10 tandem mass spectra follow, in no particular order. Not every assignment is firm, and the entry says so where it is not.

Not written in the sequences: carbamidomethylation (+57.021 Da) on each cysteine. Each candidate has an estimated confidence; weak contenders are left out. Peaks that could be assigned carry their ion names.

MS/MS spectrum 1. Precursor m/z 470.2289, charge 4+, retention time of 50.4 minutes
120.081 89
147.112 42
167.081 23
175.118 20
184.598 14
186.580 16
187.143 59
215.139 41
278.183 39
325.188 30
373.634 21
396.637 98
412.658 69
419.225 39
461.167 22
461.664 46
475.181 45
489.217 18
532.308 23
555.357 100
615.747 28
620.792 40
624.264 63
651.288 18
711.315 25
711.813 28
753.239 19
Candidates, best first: no peptide assigned

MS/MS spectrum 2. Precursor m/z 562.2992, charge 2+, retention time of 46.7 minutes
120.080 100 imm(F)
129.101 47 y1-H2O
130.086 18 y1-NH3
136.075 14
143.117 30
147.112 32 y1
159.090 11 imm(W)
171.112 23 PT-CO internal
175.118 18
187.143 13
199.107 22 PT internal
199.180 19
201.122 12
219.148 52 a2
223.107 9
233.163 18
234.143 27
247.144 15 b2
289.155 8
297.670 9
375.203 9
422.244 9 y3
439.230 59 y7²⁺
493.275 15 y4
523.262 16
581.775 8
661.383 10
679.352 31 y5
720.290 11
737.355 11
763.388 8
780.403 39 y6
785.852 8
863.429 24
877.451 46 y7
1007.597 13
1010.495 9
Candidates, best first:
* FVPTWAQFK (98%)

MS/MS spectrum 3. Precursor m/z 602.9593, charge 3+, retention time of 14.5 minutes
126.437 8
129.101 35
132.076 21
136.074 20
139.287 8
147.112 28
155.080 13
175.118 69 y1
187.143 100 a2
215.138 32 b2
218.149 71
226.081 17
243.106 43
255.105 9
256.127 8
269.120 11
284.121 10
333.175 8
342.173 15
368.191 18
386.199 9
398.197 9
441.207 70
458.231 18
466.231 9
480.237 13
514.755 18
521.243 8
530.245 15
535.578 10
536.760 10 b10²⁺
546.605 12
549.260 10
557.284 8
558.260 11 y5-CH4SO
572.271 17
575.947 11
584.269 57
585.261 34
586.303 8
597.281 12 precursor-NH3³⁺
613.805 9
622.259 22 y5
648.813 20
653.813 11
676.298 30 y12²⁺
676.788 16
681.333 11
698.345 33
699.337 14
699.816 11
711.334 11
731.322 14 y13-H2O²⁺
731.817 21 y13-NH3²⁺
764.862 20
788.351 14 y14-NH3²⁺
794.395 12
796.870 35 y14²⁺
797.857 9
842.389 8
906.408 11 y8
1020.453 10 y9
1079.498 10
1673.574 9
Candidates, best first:
* TLLQHGHNGNLDM(ox)NAR (85%)
* something else (15%)

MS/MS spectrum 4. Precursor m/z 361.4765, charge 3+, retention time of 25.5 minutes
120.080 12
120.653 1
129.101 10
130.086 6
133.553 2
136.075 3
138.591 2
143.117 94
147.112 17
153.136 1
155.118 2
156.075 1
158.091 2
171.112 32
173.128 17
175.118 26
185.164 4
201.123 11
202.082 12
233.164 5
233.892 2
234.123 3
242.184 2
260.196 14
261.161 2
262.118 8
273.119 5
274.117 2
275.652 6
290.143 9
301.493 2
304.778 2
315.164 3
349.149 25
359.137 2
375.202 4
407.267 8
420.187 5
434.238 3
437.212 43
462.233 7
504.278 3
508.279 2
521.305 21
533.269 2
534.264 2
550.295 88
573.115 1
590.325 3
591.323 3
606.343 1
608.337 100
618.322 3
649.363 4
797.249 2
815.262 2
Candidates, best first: unknown

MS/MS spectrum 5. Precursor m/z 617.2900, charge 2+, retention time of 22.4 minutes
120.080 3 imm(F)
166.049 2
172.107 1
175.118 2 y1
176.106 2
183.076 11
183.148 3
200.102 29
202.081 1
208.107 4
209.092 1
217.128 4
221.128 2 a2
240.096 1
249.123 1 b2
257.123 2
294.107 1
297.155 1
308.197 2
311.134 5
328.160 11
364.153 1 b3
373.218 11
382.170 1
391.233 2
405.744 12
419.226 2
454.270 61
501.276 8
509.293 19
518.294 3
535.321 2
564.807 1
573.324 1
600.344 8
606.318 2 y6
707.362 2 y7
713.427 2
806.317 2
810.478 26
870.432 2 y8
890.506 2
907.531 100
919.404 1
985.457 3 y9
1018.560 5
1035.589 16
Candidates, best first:
* FTDYTGSTSVR (80%)
* something else (20%)

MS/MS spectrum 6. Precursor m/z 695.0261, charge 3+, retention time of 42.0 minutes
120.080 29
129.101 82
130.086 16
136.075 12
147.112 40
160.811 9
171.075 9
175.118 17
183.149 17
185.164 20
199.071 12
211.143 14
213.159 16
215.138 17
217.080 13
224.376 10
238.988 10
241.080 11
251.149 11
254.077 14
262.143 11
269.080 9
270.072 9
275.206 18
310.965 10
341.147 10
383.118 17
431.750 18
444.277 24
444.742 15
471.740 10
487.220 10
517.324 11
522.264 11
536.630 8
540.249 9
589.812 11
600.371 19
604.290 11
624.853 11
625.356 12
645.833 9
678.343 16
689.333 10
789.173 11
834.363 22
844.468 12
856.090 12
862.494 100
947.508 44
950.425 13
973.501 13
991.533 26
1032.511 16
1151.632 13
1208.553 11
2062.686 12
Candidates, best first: no peptide assigned

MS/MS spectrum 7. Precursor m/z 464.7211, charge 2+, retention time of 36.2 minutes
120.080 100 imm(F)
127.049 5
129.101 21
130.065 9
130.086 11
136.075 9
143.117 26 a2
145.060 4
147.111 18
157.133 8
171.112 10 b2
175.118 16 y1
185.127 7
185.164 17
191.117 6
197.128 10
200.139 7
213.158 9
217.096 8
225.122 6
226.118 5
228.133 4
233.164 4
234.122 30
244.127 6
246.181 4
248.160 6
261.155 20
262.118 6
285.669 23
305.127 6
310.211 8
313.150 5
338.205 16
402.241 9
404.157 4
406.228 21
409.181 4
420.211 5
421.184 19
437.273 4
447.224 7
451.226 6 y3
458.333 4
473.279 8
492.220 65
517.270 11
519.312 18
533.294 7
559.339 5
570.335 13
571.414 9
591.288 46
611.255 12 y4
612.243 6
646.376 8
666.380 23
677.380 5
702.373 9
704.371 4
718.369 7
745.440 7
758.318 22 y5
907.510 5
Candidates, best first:
* AVFCFER (45%)
* something else (55%)

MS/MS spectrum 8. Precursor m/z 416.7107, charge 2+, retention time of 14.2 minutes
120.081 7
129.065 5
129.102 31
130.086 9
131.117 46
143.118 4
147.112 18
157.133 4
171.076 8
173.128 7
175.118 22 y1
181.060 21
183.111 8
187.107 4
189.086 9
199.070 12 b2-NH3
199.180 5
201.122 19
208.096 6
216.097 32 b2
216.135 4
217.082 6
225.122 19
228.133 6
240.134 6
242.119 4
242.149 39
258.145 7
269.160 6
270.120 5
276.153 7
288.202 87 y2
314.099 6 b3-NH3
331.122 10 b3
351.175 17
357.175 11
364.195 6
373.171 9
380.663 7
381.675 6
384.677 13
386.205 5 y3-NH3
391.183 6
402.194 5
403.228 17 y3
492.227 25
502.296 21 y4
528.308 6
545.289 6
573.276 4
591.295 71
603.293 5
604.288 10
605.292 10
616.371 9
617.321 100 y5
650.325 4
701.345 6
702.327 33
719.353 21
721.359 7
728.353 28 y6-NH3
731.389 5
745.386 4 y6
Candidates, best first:
* SQDVDLR (95%)

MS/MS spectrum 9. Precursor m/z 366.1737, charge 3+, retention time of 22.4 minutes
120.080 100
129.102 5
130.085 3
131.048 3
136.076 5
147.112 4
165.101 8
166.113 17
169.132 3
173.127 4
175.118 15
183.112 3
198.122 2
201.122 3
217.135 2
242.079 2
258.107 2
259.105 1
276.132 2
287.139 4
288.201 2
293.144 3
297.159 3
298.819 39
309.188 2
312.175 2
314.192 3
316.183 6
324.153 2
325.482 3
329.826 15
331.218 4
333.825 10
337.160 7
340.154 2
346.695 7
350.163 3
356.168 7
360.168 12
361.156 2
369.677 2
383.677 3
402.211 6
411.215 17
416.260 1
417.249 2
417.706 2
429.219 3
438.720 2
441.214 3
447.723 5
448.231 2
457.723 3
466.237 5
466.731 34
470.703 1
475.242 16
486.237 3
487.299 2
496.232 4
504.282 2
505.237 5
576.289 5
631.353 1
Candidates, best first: unidentified

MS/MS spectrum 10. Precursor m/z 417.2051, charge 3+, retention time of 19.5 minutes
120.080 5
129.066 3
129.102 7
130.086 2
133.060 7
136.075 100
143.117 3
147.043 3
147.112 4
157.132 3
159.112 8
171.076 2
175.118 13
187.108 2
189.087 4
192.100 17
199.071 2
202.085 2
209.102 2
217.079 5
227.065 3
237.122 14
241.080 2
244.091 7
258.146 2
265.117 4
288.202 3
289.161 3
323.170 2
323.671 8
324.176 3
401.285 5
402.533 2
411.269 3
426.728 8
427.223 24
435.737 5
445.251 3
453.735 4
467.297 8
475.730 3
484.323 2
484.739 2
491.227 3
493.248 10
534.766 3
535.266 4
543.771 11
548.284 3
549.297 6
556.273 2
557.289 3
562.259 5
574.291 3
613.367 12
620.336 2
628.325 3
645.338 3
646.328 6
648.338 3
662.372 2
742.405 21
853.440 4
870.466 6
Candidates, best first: not identified

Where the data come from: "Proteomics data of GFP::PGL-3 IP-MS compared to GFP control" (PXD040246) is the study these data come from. Sample from Caenorhabditis elegans. Embryo extracts incubated with GFP-Trap beads, washed, boiled in SDS buffer, SDS-PAGE and in-gel digestion; nanoLC (C18, 73-min gradient) on Orbitrap Exploris 480 with FAIMS Pro (CV -45/-65), DDA, label-free quantification. Peptides were produced with trypsin as the protease. MS/MS on Orbitrap Exploris 480, fragmentation by HCD.